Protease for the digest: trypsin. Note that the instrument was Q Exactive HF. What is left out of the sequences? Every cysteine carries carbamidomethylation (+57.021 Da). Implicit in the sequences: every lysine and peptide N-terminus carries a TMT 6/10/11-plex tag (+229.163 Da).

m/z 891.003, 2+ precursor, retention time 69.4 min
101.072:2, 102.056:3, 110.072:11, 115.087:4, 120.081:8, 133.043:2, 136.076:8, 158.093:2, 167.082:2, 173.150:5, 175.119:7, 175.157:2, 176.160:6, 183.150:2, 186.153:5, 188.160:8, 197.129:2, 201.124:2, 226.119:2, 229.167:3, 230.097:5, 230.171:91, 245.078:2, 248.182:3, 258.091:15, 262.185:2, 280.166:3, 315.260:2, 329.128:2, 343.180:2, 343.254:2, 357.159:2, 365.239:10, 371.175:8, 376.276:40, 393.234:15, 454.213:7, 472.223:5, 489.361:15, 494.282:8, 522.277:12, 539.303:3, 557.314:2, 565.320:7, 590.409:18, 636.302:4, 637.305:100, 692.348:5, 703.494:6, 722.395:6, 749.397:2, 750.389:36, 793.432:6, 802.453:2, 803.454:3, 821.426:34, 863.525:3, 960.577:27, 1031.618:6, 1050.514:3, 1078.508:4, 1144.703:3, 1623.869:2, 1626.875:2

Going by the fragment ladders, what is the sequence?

The precursor appears at m/z 891.003 with charge 2+; its neutral mass is 1779.991 Da.

Starting from water plus a proton (19.018), the y series reads from the C-terminus:
y1 376.276: +357.258 = K(+229.16)
y2 489.361: +113.085 = L/I
y3 590.409: +101.048 = T
y4 703.494: +113.085 = L/I
y5 863.525: +160.031 = C(+57.02)
y6 960.577: +97.052 = P
y7 1031.618: +71.041 = A
y8 1144.703: +113.085 = L/I
From the final y ion to the whole peptide (MH+): 636.30 = a gap (residues unknown)

b series, read from the N-terminus, beginning at a proton (1.007):
b1 393.234: +392.227 = Y with the terminal +229.16
b2 522.277: +129.043 = E
b3 637.305: +115.028 = D
b4 750.389: +113.084 = L/I
b5 821.426: +71.037 = A
b7 1078.508: +257.082 = a gap that could be C(+57.02) + P, or E + Q

Record: peptide YEDLAPCITLK, matched; mass 1779.985 Da, calculated. The mass differences alone cannot distinguish L from I.

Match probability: 99%
Assigned peaks: imm. E at 102.056 | imm. C(cam) at 133.043 | imm. Y at 136.076 | int. PC-CO at 230.097 | intact tag at 230.171 | int. ED at 245.078 | int. PC at 258.091 | int. APC at 329.128 | a1 at 365.239 | int. PCI at 371.175 | y1 at 376.276 | b1 at 393.234 | int. PCIT at 472.223 | y2 at 489.361 | a2 at 494.282 | b2 at 522.277 | y3 at 590.409 | b3 at 637.305 | y4 at 703.494 | a4 at 722.395 | b4 at 750.389 | a5 at 793.432 | b5 at 821.426 | y5 at 863.525 | y6 at 960.577 | y7 at 1031.618 | a7 at 1050.514 | b7 at 1078.508 | y8 at 1144.703